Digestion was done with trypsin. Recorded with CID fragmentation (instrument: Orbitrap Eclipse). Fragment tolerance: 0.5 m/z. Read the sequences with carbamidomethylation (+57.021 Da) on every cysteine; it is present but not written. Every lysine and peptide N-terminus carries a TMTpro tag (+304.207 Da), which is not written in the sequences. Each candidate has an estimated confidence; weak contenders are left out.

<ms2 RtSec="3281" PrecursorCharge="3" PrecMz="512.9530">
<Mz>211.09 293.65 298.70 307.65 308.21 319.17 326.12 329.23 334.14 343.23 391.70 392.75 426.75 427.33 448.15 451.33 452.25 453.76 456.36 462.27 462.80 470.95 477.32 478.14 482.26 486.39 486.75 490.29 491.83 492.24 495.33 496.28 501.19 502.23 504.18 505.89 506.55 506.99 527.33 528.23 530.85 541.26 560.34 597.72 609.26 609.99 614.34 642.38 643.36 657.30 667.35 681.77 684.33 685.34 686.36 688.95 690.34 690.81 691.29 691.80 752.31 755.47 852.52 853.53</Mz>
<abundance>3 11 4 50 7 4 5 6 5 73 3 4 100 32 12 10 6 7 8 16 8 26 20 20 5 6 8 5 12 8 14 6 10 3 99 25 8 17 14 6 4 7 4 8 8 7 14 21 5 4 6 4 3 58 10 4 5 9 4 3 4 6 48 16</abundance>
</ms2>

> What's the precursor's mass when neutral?
The value is 1535.837 Da, the product of (m/z − 1.00728) and 3.

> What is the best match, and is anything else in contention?
GDHAPLDALPAR [0.99]

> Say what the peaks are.
ion	m/z
b3 2+	307.65
y3	343.23
b5 2+	391.70
y8 2+	426.75
b6 2+	448.15
y4	456.36
y9 2+	462.27
b2	477.32
b7 2+	505.89
y5	527.33
y5 13C	528.23
y10 2+	530.85
b8 2+	541.26
b9 2+	597.72
b3	614.34
y6	642.38
y6 13C	643.36
b4-H2O	667.35
b4	685.34
b4 13C	686.36
y7	755.47
y8	852.52
y8 13C	853.53

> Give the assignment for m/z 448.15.
mz=448.15; ion=b6 2+; description=the first 6 residues (GDHAPL), charge 2+

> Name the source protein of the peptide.
L-fuco-beta-pyranose dehydrogenase (KY5_4944c, A0A291QEB7), residues 267 to 278.

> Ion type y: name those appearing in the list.
y3, y4, y5, y6, y7, y8, y9 and y10.